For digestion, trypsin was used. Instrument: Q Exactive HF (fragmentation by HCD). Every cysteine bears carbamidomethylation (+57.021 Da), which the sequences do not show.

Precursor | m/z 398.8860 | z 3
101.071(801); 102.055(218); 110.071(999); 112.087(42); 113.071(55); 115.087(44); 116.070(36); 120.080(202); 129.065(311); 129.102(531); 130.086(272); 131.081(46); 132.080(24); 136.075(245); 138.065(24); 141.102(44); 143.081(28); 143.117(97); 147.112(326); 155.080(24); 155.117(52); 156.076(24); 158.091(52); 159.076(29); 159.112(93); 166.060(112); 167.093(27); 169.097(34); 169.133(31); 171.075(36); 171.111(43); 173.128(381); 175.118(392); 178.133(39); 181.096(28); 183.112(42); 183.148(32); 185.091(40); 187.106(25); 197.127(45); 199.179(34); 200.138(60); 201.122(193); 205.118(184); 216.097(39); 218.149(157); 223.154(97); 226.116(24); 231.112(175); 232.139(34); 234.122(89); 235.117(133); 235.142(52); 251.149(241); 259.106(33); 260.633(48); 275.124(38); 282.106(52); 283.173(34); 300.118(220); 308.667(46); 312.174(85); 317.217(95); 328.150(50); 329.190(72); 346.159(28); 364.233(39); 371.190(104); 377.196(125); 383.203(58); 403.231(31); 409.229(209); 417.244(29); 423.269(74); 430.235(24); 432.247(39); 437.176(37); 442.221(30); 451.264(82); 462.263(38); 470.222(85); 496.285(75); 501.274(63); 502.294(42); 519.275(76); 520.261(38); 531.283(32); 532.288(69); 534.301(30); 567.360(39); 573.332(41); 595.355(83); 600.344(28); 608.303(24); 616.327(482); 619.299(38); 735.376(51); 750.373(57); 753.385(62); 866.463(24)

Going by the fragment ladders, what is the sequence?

With m/z 398.8860 and charge 3+, the precursor has a neutral mass of 1193.636 Da.

The y ladder begins at 19.018 (water plus a proton) and is read from the C-terminus:
y1 147.112: +128.094 = K
y2 218.149: +71.037 = A
y3 317.217: +99.068 = V
y4 432.247: +115.030 = D
y5 519.275: +87.028 = S
y6 616.327: +97.052 = P
y7 753.385: +137.058 = H
y8 866.463: +113.078 = L/I
Subtracting the last y ion from MH+: 328.18 = an unresolved gap

b ladder, read from the N-terminal end, beginning with a proton (1.007):
b? 129.065: +128.058 = a gap that fits Q, or A + G (order open)
b? 216.097: +87.032 = S

b 216.097 plus y 866.463 differs from the neutral mass plus two protons by 113.09 = L/I

Combined: (128.058 Da)SLLHPSDVAK. These steps give only the mass of each gap. Any L could be I.

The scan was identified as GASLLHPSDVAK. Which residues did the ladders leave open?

GA accounts for the 128.058 gap (calc. 128.059).
The whole peptide comes to 1193.640 Da, against 1193.636 measured.

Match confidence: firm
Matched peaks:
| m/z | ion |
|---|---|
| 147.112 | y1 |
| 218.149 | y2 |
| 317.217 | y3 |
| 159.112 | y3++ |
| 432.247 | y4 |
| 519.275 | y5 |
| 616.327 | y6 |
| 308.667 | y6++ |
| 753.385 | y7 |
| 377.196 | y7++ |
| 866.463 | y8 |
| 129.065 | b2 |
| 216.097 | b3 |
| 129.102 | y1-H2O |
| 130.086 | y1-NH3 |
| 200.138 | y2-H2O |
| 201.122 | y2-NH3 |
| 735.376 | y7-H2O |
| 101.071 | a2 |
| 131.081 | AS-CO internal |
| 143.117 | VA-CO internal |
| 159.076 | AS internal |
| 171.111 | VA internal |
| 185.091 | PS internal |
| 223.154 | LH-CO internal |
| 235.117 | HP internal |
| 251.149 | LH internal |
| 282.106 | PSD-H2O internal |
| 300.118 | PSD internal |
| 364.233 | LLH internal |
| 437.176 | HPSD internal |
| 451.264 | SLLH internal |
| 470.222 | PSDVA internal |
| 110.071 | immonium H |